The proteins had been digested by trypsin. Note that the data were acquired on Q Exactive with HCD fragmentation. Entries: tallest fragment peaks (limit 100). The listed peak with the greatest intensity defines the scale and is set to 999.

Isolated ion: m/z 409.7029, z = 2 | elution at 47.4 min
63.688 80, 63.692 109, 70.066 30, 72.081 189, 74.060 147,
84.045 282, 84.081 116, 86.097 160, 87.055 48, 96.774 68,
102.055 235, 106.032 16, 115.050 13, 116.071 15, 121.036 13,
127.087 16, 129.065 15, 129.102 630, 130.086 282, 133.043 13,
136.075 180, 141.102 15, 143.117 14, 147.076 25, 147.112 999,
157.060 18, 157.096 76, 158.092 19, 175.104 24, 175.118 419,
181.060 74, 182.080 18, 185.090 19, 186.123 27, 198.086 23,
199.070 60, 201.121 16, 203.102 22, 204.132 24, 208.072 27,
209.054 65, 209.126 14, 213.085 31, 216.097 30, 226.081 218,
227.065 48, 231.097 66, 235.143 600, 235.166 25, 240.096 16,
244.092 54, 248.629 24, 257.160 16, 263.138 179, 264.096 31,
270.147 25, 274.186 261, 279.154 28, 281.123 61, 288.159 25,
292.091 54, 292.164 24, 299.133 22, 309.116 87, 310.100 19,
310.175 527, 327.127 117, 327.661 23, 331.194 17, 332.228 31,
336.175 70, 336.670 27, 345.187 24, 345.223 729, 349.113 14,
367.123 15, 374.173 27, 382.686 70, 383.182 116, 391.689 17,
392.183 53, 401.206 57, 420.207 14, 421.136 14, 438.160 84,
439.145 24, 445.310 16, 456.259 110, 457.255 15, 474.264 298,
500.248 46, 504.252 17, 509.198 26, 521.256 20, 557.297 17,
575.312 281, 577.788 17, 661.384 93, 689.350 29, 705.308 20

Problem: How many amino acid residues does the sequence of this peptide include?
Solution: A total of 7 residues.

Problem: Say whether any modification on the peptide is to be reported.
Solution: No, none.

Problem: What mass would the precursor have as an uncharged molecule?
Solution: A neutral mass of 817.391 Da follows from (m/z − 1.00728) × 2.

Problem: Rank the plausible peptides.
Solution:
- ENTEAVR [almost certain, 99%]

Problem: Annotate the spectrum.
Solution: 175.118 y_1 +R; 274.186 y_2 +V; 345.223 y_3 +A; 474.264 y_4 +E; 575.312 y_5 +T; 288.159 y_5^2+; 689.350 y_6 +N; 244.092 b_2 +EN; 158.092 y_1-NH3; 257.160 y_2-NH3; 456.259 y_4-H2O; 557.297 y_5-H2O; 279.154 y_5-H2O^2+; 336.175 y_6-H2O^2+; 336.670 y_6-NH3^2+; 226.081 b_2-H2O; 227.065 b_2-NH3; 327.127 b_3-H2O; 102.055 a_1; 216.097 a_2; 72.081 immonium V; 74.060 immonium T; 84.045 immonium E-H2O; 87.055 immonium N